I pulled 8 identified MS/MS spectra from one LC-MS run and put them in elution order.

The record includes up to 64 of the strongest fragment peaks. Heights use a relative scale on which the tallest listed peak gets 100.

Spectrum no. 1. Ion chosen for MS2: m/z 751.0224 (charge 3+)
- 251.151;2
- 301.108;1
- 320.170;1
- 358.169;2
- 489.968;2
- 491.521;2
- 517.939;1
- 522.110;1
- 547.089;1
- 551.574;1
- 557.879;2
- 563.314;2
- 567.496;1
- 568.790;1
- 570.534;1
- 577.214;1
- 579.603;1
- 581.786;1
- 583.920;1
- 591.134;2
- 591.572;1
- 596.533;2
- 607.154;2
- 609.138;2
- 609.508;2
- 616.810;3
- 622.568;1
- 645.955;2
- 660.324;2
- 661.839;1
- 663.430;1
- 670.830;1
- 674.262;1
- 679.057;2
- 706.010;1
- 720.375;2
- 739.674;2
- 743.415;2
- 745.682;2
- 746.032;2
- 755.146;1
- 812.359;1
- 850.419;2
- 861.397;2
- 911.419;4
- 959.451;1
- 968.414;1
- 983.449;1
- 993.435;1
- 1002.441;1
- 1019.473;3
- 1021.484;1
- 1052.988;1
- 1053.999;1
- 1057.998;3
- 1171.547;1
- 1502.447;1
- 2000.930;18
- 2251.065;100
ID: HISSENSGVLHASASNNNDAVK, probability 90%
Molecular formula: C91H147N31O36
Theoretical neutral mass: 2250.0625 Da
Explained intensity: 69%
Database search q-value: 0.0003
Order taken from the database: H1-I2, S3-G8, L10-A12, S13-A14, S15-N16, N17-V21
Ion assignments: 2251.065 [precursor+], 2000.930 [y20+], 911.419 [b9+], 616.810 [b12++], 1019.473 [y10+], 861.397 [y8+], 660.324 [y6+], 251.151 [b2+], 720.375 [y14++], 1052.988 [b21++], 1002.441 [y10-NH3+], 320.170 [b3-H2O+], 661.839 [y13-H2O++], 812.359 [b8+], 670.830 [y13++]

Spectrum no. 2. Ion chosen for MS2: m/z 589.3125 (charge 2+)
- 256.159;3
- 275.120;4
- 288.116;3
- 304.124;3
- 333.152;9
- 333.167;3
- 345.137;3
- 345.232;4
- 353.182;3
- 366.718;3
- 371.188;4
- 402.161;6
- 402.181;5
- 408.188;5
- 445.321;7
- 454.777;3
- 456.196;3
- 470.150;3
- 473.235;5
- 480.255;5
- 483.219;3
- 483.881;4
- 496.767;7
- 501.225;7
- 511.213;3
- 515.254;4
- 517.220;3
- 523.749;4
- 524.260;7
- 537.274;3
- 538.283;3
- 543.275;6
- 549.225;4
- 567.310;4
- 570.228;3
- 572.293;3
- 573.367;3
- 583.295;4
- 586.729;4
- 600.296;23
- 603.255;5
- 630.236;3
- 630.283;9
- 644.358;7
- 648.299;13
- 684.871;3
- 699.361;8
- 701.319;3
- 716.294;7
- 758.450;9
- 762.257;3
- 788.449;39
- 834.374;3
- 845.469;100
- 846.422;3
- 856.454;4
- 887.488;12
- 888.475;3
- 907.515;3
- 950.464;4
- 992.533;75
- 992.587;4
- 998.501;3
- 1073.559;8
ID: NAFGGGTEVVVK, probability 90%
Molecular formula: C52H84N14O17
Theoretical neutral mass: 1176.6139 Da
Explained intensity: 48%
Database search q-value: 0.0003
Order taken from the database: N1-A2, G5-T7, E8-K12
Ion assignments: 845.469 [y9+], 992.533 [y10+], 788.449 [y8+], 333.152 [b3+], 496.767 [y10++], 716.294 [b8-H2O+], 288.116 [int GTE], 345.137 [int GGTE], 573.367 [y5+]

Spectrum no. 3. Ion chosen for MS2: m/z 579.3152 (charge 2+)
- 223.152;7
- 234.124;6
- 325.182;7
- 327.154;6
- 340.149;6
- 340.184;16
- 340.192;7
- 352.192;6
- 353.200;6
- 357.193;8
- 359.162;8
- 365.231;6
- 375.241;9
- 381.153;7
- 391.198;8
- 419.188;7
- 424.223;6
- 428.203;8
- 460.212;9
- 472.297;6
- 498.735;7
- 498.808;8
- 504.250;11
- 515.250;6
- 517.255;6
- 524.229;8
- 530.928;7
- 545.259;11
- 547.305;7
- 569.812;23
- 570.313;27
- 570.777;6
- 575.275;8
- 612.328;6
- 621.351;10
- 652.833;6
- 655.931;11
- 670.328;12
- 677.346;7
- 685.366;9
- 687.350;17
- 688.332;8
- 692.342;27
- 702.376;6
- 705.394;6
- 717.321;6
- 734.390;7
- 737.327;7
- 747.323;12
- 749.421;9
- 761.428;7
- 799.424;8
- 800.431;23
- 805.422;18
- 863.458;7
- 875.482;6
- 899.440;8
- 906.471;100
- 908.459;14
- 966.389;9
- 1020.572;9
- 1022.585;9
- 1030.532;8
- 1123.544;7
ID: HITTSFPNLK, probability 90%
Molecular formula: C53H84N14O15
Theoretical neutral mass: 1156.6241 Da
Explained intensity: 11%
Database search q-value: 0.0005
Order taken from the database: I2-T3, S5-F6, P7-K10
Ion assignments: 570.313 [precursor-H2O++], 687.350 [b6+], 1020.572 [y9+], 223.152 [a2+], 352.192 [b3+], 353.200 [y6++], 705.394 [y6+]

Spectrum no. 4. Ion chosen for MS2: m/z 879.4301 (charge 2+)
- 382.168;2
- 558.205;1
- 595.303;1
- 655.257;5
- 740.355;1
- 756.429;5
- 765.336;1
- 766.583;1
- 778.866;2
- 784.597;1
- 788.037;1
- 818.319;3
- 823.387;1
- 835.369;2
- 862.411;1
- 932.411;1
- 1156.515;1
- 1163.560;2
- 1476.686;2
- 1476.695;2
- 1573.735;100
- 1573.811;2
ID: LAPPSEEDYPQLSSPK, probability 90%
Molecular formula: C78H120N18O28
Theoretical neutral mass: 1756.8519 Da
Explained intensity: 86%
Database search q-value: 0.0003
Order taken from the database: L1-A2, P4-E6, E7-Y9, P10-K16
Ion assignments: 1573.735 [y14+], 756.429 [y7+], 655.257 [int PPSEED], 1476.686 [y13+], 778.866 [y14-NH3++], 1163.560 [y10+], 558.205 [int PSEED], 595.303 [b6+]

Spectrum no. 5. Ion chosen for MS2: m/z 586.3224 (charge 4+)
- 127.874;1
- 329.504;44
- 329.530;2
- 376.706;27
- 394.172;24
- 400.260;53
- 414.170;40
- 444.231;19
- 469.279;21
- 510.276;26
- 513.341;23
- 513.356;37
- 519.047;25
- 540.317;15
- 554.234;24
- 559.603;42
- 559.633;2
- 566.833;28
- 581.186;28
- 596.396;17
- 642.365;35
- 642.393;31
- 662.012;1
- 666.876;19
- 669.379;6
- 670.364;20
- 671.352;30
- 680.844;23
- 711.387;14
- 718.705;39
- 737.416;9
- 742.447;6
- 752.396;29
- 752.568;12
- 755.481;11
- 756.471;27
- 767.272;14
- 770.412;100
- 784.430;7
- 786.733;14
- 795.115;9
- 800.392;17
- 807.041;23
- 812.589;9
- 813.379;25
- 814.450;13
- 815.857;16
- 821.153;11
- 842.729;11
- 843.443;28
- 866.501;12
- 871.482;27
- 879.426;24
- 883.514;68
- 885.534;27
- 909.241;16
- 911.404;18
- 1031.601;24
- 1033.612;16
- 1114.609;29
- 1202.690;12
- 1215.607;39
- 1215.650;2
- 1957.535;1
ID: VVNRAETLQEATFQLELPRK, probability 90%
Molecular formula: C103H172N30O32
Theoretical neutral mass: 2341.2754 Da
Explained intensity: 30%
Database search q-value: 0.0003
Order taken from the database: V1-A5, Q9-E10, A11-Q14, P18-K20
Ion assignments: 770.412 [b7+], 883.514 [b8+], 400.260 [y3+], 513.356 [y4+], 642.393 [y5+], 1114.609 [y9-NH3+], 752.396 [b7-H2O+], 376.706 [b7-H2O++], 540.317 [b5+], 1202.690 [y10+], 866.501 [y7-NH3+], 755.481 [y6+], 669.379 [b6+]

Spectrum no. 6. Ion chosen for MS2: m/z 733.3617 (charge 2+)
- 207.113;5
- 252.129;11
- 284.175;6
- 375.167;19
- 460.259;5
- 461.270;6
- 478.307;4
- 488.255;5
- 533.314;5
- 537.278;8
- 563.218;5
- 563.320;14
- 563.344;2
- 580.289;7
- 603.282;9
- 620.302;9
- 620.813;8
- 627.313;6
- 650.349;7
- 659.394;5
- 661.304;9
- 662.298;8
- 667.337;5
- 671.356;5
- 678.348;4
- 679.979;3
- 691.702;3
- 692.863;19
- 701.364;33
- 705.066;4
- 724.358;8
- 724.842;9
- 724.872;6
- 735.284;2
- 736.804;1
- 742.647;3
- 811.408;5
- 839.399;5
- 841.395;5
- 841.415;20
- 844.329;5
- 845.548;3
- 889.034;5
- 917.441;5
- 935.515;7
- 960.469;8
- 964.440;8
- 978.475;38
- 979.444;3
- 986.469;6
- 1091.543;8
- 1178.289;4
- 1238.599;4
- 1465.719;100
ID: NLM[Oxidation]LHYDFLQR, probability 99%
Molecular formula: C66H100N18O18S
Theoretical neutral mass: 1464.7184 Da
Explained intensity: 60%
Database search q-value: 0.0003
Order taken from the database: N1-L2, F8-R11
Ion assignments: 1465.719 [precursor+], 978.475 [y7+], 701.364 [precursor-CH4SO++], 841.415 [y6+], 375.167 [b3+], 563.320 [y4+], 724.842 [precursor-NH3++], 960.469 [y7-H2O+], 537.278 [y8-H2O++], 724.358 [precursor-H2O++], 1091.543 [y8+], 986.469 [b8-CH4SO+], 460.259 [a4+], 563.218 [int HYDF], 488.255 [b4+], 839.399 [b7-CH4SO+], 667.337 [y10-H2O++], 678.348 [y5+], 1238.599 [y9+]

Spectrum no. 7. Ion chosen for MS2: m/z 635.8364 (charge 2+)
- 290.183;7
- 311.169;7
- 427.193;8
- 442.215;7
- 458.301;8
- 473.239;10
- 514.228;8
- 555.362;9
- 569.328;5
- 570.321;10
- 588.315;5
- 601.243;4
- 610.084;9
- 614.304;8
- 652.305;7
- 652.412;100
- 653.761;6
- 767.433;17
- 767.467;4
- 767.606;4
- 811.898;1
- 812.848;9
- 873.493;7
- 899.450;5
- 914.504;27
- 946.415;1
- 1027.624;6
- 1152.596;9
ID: ENLFDPPIVAR, probability 99%
Molecular formula: C58H91N15O17
Theoretical neutral mass: 1269.6717 Da
Explained intensity: 55%
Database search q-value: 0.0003
Order taken from the database: E1-L3, I8-R11
Ion assignments: 652.412 [y6+], 914.504 [y8+], 767.433 [y7+], 473.239 [int LFDP], 555.362 [y5+], 458.301 [y4+]

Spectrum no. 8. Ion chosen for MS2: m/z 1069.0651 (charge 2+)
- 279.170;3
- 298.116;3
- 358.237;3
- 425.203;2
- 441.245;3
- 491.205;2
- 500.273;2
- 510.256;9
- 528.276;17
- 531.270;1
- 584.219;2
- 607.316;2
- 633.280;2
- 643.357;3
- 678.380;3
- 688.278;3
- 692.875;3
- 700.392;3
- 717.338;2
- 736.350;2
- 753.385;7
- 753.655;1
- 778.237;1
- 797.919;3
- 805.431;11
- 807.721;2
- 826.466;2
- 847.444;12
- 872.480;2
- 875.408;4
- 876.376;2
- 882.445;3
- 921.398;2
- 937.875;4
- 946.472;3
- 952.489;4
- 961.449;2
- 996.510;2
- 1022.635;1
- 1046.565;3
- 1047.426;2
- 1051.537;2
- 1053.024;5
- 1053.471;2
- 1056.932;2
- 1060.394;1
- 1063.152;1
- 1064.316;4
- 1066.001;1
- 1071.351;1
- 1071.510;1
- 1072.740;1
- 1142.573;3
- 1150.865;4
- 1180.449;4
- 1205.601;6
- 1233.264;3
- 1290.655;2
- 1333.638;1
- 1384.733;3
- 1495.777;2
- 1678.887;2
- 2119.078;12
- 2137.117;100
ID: LVNNSPQPQNVVFDVEIPK, probability 90%
Molecular formula: C96H153N25O30
Theoretical neutral mass: 2136.1215 Da
Explained intensity: 55%
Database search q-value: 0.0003
Order taken from the database: L1-N4, P6-Q7, P8-V12, D14-K19
Ion assignments: 2137.117 [precursor+], 528.276 [b5+], 847.444 [y7+], 805.431 [y14++], 753.385 [b7+], 441.245 [b4+], 700.392 [y6+], 692.875 [y12++], 1384.733 [y12+], 1678.887 [y15-H2O+], 607.316 [b6-H2O+], 736.350 [b7-NH3+], 1495.777 [y13-NH3+], 1290.655 [b12+]

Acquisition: The digesting enzyme was trypsin.